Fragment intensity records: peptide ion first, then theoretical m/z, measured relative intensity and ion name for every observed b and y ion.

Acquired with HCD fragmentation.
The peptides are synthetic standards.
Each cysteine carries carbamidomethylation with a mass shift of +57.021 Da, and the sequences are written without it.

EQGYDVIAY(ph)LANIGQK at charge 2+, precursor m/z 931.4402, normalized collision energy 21
| 147.113 | 0.030 | <y1+>;
| 258.108 | 0.080 | <b2+>;
| 332.193 | 0.480 | <y3+>;
| 445.277 | 0.120 | <y4+>;
| 478.193 | 0.060 | <b4+>;
| 559.320 | 0.310 | <y5+>;
| 593.220 | 0.090 | <b5+>;
| 630.357 | 0.250 | <y6+>;
| 692.289 | 0.280 | <b6+>;
| 743.441 | 0.270 | <y7+>;
| 802.890 | 0.080 | <y14++>;
| 805.373 | 0.240 | <b7+>;
| 876.410 | 0.090 | <b8+>;
| 986.471 | 0.470 | <y8+>;
| 1057.508 | 1.000 | <y9+>;
| 1119.439 | 0.110 | <b9+>;
| 1170.592 | 0.850 | <y10+>;
| 1232.523 | 0.090 | <b10+>;
| 1269.660 | 0.160 | <y11+>;
| 1303.561 | 0.090 | <b11+>;
| 1384.687 | 0.230 | <y12+>;
| 1417.604 | 0.030 | <b12+>;
| 1530.688 | 0.110 | <b13+>;
| 1604.772 | 0.100 | <y14+>

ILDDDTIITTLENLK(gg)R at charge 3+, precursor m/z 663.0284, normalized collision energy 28
| 175.119 | 0.130 | <y1+>;
| 227.175 | 0.530 | <b2+>;
| 322.696 | 0.010 | <y4++>;
| 342.202 | 0.080 | <b3+>;
| 387.217 | 0.020 | <y5++>;
| 417.257 | 0.160 | <y2+>;
| 443.759 | 0.080 | <y6++>;
| 457.229 | 0.030 | <b4+>;
| 494.283 | 0.070 | <y7++>;
| 530.341 | 0.110 | <y3+>;
| 544.807 | 0.120 | <y8++>;
| 572.256 | 0.040 | <b5+>;
| 601.349 | 0.100 | <y9++>;
| 644.384 | 0.390 | <y4+>;
| 657.891 | 0.040 | <y10++>;
| 673.304 | 0.350 | <b6+>;
| 708.414 | 0.050 | <y11++>;
| 765.928 | 0.050 | <y12++>;
| 773.426 | 0.720 | <y5+>;
| 786.388 | 0.270 | <b7+>;
| 823.441 | 0.100 | <y13++>;
| 880.955 | 1.000 | <y14++>;
| 886.510 | 0.400 | <y6+>;
| 899.472 | 0.090 | <b8+>;
| 937.497 | 0.460 | <y15++>;
| 987.558 | 0.450 | <y7+>;
| 1088.606 | 0.810 | <y8+>;
| 1101.567 | 0.020 | <b10+>;
| 1201.690 | 0.500 | <y9+>;
| 1314.774 | 0.060 | <y10+>

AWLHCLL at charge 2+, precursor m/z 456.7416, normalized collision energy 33
| 132.102 | 0.822 | <y1+>;
| 245.186 | 0.219 | <y2+>;
| 258.124 | 1.000 | <b2+>;
| 405.217 | 0.397 | <y3+>;
| 508.267 | 0.356 | <b4+>;
| 542.276 | 0.726 | <y4+>;
| 655.360 | 0.603 | <y5+>;
| 668.297 | 0.699 | <b5+>;
| 781.381 | 0.192 | <b6+>;
| 841.439 | 0.096 | <y6+>

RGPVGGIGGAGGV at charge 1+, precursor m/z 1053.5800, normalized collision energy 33
| 214.130 | 0.190 | <b2+>;
| 232.129 | 0.120 | <y3+>;
| 303.166 | 0.110 | <y4+>;
| 360.188 | 0.080 | <y5+>;
| 410.251 | 0.260 | <b4+>;
| 417.209 | 0.240 | <y6+>;
| 467.272 | 0.300 | <b5+>;
| 524.294 | 0.190 | <b6+>;
| 530.293 | 0.140 | <y7+>;
| 587.315 | 0.150 | <y8+>;
| 637.378 | 0.140 | <b7+>;
| 644.336 | 0.360 | <y9+>;
| 694.399 | 0.150 | <b8+>;
| 751.421 | 0.140 | <b9+>;
| 822.458 | 0.200 | <b10+>;
| 840.457 | 0.600 | <y11+>;
| 879.480 | 0.150 | <b11+>;
| 897.479 | 1.000 | <y12+>;
| 936.501 | 0.540 | <b12+>

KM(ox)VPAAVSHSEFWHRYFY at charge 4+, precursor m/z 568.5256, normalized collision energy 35
| 182.081 | 1.000 | <y1+>;
| 236.633 | 0.020 | <b4++>;
| 276.138 | 0.060 | <b2+>;
| 307.670 | 0.030 | <b6++>;
| 329.150 | 0.070 | <y2+>;
| 357.204 | 0.020 | <b7++>;
| 375.206 | 0.280 | <b3+>;
| 393.190 | 0.090 | <y5++>;
| 472.259 | 0.020 | <b4+>;
| 486.230 | 0.050 | <y6++>;
| 491.223 | 0.110 | <y10+++>;
| 492.213 | 0.020 | <y3+>;
| 512.766 | 0.020 | <b10++>;
| 520.234 | 0.100 | <y11+++>;
| 543.296 | 0.230 | <b5+>;
| 553.256 | 0.030 | <y12+++>;
| 576.935 | 0.020 | <y13+++>;
| 577.287 | 0.080 | <b11++>;
| 593.963 | 0.040 | <b15+++>;
| 614.333 | 0.470 | <b6+>;
| 624.285 | 0.030 | <y8++>;
| 632.965 | 0.180 | <y15+++>;
| 648.314 | 0.250 | <y4+>;
| 650.821 | 0.050 | <b12++>;
| 667.801 | 0.120 | <y9++>;
| 713.401 | 0.070 | <b7+>;
| 736.331 | 0.170 | <y10++>;
| 779.847 | 0.220 | <y11++>;
| 785.373 | 0.320 | <y5+>;
| 800.433 | 0.030 | <b8+>;
| 829.381 | 0.080 | <y12++>;
| 864.900 | 0.080 | <y13++>;
| 900.418 | 0.090 | <y14++>;
| 937.492 | 0.020 | <b9+>;
| 948.944 | 0.100 | <y15++>;
| 971.452 | 0.090 | <y6+>;
| 1118.521 | 0.070 | <y7+>;
| 1247.563 | 0.030 | <y8+>

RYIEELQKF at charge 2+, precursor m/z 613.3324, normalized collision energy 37
| 166.086 | 0.050 | <y1+>;
| 268.166 | 0.010 | <y4++>;
| 281.653 | 0.010 | <b4++>;
| 294.181 | 0.360 | <y2+>;
| 320.172 | 0.050 | <b2+>;
| 346.174 | 0.010 | <b5++>;
| 433.256 | 0.120 | <b3+>;
| 535.324 | 0.010 | <y4+>;
| 562.298 | 0.310 | <b4+>;
| 691.341 | 1.000 | <b5+>;
| 804.425 | 0.380 | <b6+>;
| 932.484 | 0.320 | <b7+>;
| 1060.579 | 0.020 | <b8+>

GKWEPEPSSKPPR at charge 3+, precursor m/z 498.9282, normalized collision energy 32
| 175.119 | 0.060 | <y1+>;
| 185.116 | 0.020 | <y3++>;
| 186.124 | 0.380 | <b2+>;
| 272.172 | 0.030 | <y2+>;
| 292.679 | 0.030 | <y5++>;
| 299.653 | 0.020 | <b5++>;
| 336.195 | 0.050 | <y6++>;
| 364.174 | 0.010 | <b6++>;
| 369.224 | 0.490 | <y3+>;
| 372.203 | 0.140 | <b3+>;
| 384.722 | 1.000 | <y7++>;
| 449.243 | 0.050 | <y8++>;
| 497.319 | 0.070 | <y4+>;
| 497.769 | 0.910 | <y9++>;
| 501.246 | 0.160 | <b4+>;
| 562.291 | 0.100 | <y10++>;
| 584.352 | 0.150 | <y5+>;
| 598.298 | 0.030 | <b5+>;
| 655.330 | 0.170 | <y11++>;
| 671.383 | 0.140 | <y6+>;
| 727.341 | 0.120 | <b6+>;
| 768.436 | 0.570 | <y7+>;
| 897.479 | 0.040 | <y8+>;
| 994.532 | 0.330 | <y9+>;
| 998.458 | 0.010 | <b9+>